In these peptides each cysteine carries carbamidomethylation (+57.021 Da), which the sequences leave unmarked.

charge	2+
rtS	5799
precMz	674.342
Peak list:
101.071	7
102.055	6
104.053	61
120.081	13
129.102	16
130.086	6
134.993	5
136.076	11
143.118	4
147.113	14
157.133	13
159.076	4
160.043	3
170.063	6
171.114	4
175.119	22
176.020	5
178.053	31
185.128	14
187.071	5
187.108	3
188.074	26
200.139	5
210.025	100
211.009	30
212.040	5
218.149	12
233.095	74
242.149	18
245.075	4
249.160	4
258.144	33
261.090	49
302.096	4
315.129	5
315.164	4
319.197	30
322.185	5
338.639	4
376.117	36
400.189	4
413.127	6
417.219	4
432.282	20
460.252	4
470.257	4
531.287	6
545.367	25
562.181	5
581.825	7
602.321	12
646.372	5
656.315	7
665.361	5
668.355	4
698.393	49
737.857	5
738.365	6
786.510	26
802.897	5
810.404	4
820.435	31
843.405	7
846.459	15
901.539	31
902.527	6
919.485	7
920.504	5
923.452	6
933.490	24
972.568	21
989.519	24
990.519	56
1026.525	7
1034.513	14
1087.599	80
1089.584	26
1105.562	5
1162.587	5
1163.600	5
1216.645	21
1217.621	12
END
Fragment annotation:
147.113: y(1)
218.149: y(2)
319.197: y(3)
432.282: y(4)
545.367: y(5)
786.510: y(7)
901.539: y(8)
972.568: y(9)
1087.599: y(10)
1216.645: y(11)
261.090: b(2)
376.117: b(3)
562.181: b(5)
129.102: y(1)-H2O
130.086: y(1)-NH3
200.139: y(2)-H2O
233.095: a(2)
302.096: internal DAD
470.257: internal DLQL
101.071: immonium Q
102.055: immonium E
104.053: immonium M
Candidate sequences:
* MEDADLQLLTAK	very high
Calculated monoisotopic mass: 1346.6752 Da | Bond coverage: 10 of 11 | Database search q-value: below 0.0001 | Species: Pseudomonas aeruginosa | Measured neutral mass: 1346.669 Da | Residues the ladder does not order: L6-Q7
Probably co-isolated: SGIVGSFPALNQR [z=2] - y(1) 175.119, b(3) 258.144, y(3) 417.219, y(6) 698.393, y(9) 989.519

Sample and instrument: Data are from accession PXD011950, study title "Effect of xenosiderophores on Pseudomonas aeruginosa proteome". Sample origin: Pseudomonas aeruginosa PAO1. The proteins were cleaved with trypsin. Spectra from Q Exactive.